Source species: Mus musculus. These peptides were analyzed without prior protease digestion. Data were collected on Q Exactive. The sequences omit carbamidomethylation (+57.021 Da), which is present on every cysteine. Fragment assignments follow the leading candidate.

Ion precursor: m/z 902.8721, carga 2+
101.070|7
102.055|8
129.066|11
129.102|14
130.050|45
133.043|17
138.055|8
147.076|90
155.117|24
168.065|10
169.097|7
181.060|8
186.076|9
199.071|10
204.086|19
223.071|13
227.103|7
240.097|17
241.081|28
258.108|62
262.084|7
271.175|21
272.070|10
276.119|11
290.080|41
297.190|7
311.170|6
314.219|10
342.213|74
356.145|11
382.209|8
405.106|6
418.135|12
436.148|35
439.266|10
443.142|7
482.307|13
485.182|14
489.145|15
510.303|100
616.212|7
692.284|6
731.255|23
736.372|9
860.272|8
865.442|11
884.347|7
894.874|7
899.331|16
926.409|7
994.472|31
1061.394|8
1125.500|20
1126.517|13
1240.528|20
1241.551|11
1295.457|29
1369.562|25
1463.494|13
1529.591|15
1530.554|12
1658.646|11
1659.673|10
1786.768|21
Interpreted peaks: 147.08 is y1 +Q, 276.12 is y2 +E, 436.15 is y3 +C, 271.18 is b3 +KAA, 342.21 is b4 +A, 439.27 is b5 +P, 510.30 is b6 +A, 865.44 is b9 +PEE, 994.47 is b10 +E, 1658.65 is b15, 129.07 is y1-H2O, 130.05 is y1-NH3, 258.11 is y2-H2O, 418.14 is y3-H2O, 314.22 is a4, 482.31 is a6, 169.10 is internal AP, 227.10 is internal PE, 262.08 is internal EC-CO, 272.07 is internal EC-H2O, 290.08 is internal EC, 311.17 is internal AAAP, 356.15 is internal PEE, 405.11 is internal DEC, 731.26 is internal PEEEMD, 101.07 is immonium Q, 102.06 is immonium E, 133.04 is immonium C(cam)
Peptide matches: {"KAAAPAPEEEMDECEQ": "99%"}
Mods: only the fixed ones
Monoisotopic mass: 1803.7291 Da
Intensity explained: 59%
Cleavages seen: 9 of 15
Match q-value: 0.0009
Species: Mus musculus
Residues whose order the peaks leave open: K1-A3, P7-E9, M11-E13